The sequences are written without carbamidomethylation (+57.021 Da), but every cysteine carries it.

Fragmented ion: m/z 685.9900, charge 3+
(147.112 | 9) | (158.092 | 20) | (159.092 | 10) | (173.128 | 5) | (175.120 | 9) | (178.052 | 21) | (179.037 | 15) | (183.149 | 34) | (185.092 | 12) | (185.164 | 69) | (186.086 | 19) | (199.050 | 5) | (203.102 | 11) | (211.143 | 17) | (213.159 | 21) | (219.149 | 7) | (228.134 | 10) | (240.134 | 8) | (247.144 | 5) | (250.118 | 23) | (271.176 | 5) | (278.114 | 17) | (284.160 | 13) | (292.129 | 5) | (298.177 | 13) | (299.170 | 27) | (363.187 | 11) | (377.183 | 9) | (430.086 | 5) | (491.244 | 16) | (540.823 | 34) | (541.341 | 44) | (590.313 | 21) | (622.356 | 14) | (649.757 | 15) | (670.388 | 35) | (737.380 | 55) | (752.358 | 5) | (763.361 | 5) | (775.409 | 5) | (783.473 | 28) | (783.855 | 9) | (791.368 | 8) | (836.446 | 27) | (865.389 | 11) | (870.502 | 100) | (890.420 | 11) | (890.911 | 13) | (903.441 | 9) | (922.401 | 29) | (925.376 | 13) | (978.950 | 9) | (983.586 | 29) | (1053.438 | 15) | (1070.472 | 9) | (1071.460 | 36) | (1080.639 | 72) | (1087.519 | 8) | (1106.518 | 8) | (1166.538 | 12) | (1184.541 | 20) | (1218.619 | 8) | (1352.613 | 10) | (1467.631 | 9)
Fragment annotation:
1053.438 y8
1166.538 y9 +I
1352.613 y10 +W
1467.631 y11 +D
783.855 y12++ +V
865.389 y13++ +Y
922.401 y14++ +N
978.950 y15++ +L
213.159 b2 +VL
185.164 a2
159.092 imm(W)
What it could be:
#1 VLNYVDWIKKEM[Oxidation]EEED [secure]
Mods: oxidation on M12; Formula: C91H138N20O32S; Share of listed intensity explained: 17%; Bond coverage: 8 of 15; From protein: Complement C1r subcomponent (C1R, P00736); Organism: Homo sapiens

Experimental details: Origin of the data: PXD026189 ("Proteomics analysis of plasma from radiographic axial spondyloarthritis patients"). The sample originates from Homo sapiens. Sample conditions: material: depleted plasma; treatment: adalimumab; clinical group: axial spondyloarthritis, non-responder. The protease here was trypsin. Data acquired on Q Exactive HF.